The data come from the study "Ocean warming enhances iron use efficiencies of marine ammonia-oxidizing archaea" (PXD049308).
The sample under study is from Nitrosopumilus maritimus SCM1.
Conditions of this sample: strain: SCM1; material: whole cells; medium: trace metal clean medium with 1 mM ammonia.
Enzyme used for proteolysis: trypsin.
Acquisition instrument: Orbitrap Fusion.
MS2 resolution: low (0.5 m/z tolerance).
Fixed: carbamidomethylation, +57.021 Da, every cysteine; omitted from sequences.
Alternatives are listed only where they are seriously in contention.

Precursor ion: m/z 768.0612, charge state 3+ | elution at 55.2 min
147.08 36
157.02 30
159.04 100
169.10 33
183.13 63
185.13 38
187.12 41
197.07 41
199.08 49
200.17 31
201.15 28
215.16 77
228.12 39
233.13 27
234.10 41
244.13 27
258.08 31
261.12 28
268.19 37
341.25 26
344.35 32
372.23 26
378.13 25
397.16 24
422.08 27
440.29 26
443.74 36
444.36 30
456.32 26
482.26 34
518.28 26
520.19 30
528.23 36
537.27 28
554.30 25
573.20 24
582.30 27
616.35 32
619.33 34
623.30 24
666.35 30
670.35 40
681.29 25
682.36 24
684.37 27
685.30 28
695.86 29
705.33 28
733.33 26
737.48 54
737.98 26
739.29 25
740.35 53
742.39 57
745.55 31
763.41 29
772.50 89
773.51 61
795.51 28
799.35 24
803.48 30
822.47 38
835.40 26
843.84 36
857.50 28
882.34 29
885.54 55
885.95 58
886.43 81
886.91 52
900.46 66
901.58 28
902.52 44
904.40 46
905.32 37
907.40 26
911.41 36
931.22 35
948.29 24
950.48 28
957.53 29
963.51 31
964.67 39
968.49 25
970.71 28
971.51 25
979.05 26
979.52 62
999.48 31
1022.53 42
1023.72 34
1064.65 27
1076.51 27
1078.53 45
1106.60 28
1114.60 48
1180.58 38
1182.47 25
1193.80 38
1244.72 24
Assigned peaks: 147.08 y1 +K | 742.39 y6 | 900.46 y8 +GT | 1114.60 y10 +TI | 695.86 y12++ +FE | 745.55 y13++ +V | 372.23 b3 +ELE | 907.40 b16++ | 1078.53 b19++ +MLV | 228.12 y2-H2O | 341.25 y3-H2O | 582.30 b5-NH3 | 215.16 a2 | 901.58 y8 isotope
Best hit: ELEQVVDVFETIGTHDMLVK
P(correct): 0.99
Theoretical neutral mass: 2301.1562 Da | Bond coverage: 8 of 19 | Source protein: Regulatory protein AsnC/Lrp family (Nmar_0710, A9A4B7) | Taxon: Nitrosopumilus maritimus | Stretches of unproven order: E1-E3, Q4-D7, F9-E10, T11-I12, G13-T14, H15-D16, M17-V19